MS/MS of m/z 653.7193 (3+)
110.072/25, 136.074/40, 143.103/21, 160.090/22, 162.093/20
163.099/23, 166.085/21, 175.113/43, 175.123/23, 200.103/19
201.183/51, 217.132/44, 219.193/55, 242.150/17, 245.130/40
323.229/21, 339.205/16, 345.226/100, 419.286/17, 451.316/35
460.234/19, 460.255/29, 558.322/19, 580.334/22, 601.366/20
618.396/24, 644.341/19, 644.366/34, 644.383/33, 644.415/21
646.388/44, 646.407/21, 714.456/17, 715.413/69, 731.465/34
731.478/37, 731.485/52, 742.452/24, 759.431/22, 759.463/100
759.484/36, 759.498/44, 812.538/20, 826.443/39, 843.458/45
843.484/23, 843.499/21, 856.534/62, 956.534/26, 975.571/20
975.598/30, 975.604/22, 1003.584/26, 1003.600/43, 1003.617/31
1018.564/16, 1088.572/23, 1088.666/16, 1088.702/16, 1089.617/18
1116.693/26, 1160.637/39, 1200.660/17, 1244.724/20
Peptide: (itraq8)-RGGAIPFLQAAIDVAR
P(correct): 0.99
PTMs: an iTRAQ 8-plex tag on the N-terminus; Error: -0.4 ppm; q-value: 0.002; Protein's organism: Oryza sativa
Peak assignments: int GAI at 242.15 | int GAIP at 339.21 | y3 at 345.23 | y4 at 460.26 | b3-NH3 at 558.32 | a4 at 618.40 | y6 at 644.37 | b4 at 646.39 | y7 at 715.41 | a5 at 731.49 | b5-NH3 at 742.45 | b5 at 759.48 | y8-NH3 at 826.44 | y8 at 843.46 | b6 at 856.53 | y9 at 956.53 | a7 at 975.60 | b7 at 1003.60 | b8 at 1116.69 | y11 at 1200.66 | b9 at 1244.72

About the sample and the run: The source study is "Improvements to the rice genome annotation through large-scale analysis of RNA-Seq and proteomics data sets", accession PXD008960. The sample was taken from Oryza sativa. Proteins were subjected to digestion with trypsin.